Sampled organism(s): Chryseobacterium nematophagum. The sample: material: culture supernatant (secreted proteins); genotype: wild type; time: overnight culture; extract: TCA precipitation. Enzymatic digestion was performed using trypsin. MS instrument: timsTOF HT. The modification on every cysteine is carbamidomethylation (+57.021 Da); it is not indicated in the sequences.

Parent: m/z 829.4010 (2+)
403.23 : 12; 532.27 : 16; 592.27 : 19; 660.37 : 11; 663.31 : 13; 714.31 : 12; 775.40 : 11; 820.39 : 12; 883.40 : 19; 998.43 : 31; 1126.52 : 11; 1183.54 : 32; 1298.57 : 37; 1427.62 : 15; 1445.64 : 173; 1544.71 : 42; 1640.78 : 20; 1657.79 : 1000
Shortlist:
1) IVFDGKDGYMEAQGK [99%]
Elemental formula: C73H112N18O24S; Calculated mass: 1656.7818 Da; Precursor error: +3.4 ppm; Backbone bonds with an ion: 9 of 14; Observed mass: 1656.787 Da; Residues whose order the peaks leave open: G5-K6, G8-Y9, A12-K15
What each peak is:
precursor+	1657.79
y13+	1445.64
y14+	1544.71
y12+	1298.57
y11+	1183.54
y9+	998.43
y11++	592.27
y8+	883.40
y13-H2O+	1427.62
y6+	663.31
y13-H2O++	714.31
y4+	403.23
precursor-H2O++	820.39
b7+	775.40
b6+	660.37
b10+	1126.52